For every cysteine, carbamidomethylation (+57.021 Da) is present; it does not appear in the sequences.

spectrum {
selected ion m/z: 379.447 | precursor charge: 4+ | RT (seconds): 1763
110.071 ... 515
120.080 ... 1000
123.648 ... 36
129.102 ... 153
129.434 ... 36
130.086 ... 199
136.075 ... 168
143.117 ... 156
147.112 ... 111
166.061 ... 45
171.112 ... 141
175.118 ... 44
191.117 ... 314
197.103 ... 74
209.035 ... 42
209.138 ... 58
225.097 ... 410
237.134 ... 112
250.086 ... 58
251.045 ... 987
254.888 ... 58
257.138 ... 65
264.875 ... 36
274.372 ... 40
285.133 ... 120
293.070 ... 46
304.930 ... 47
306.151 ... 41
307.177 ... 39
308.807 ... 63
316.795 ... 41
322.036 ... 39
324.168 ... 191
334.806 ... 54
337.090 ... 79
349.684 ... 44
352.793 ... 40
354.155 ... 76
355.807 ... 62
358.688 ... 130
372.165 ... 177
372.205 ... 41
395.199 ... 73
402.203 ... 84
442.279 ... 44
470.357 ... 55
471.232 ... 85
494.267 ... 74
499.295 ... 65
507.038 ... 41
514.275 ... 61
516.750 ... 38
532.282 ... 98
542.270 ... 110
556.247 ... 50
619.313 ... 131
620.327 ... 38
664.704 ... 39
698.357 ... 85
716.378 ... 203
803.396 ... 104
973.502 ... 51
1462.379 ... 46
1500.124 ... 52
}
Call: AFSHVAVSPSHFTK (99%)
Share of listed intensity explained: 64%; Cleavages seen: 7 of 13; From protein: PIN domain-containing protein (NITMOv2_4859, A0A0K2GKS3); Residues: 120-133; Precursor neutral mass: 1513.759 Da; Residues whose order the peaks leave open: A1-S3, H4-V5, A6-V7, H11-T13
Peak identities:
imm(H)	110.071
imm(F)	120.080
y1-H2O	129.102
y1-NH3	130.086
internal-VA-CO	143.117
y1	147.112
internal-VA	171.112
a2	191.117
internal-SH-CO	197.103
internal-HV-CO	209.138
internal-SH	225.097
internal-HV	237.134
internal-HF-CO	257.138
internal-HF	285.133
b3	306.151
y6-H2O^2+	349.684
internal-FSH-H2O	354.155
y6^2+	358.688
internal-FSH	372.165
internal-SHVA	395.199
y7^2+	402.203
internal-FSHV	471.232
y4-H2O	514.275
y4	532.282
b5	542.270
y5	619.313
y6-H2O	698.357
y6	716.378
y7	803.396
y9	973.502

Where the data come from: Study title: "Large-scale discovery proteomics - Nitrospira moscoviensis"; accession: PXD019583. Biological source: Nitrospira moscoviensis. Conditions of this sample: run type: fraction series; strain: M-1; genome: NZ_CP011801.1; material: cells; medium: NOB mineral salts medium with nitrite; setting: membrane bioreactor, steady state; extract: soluble protein fraction, high pH reversed-phase fractionated; fraction: high pH fraction 6. Digestion: trypsin. Instrument | Q Exactive.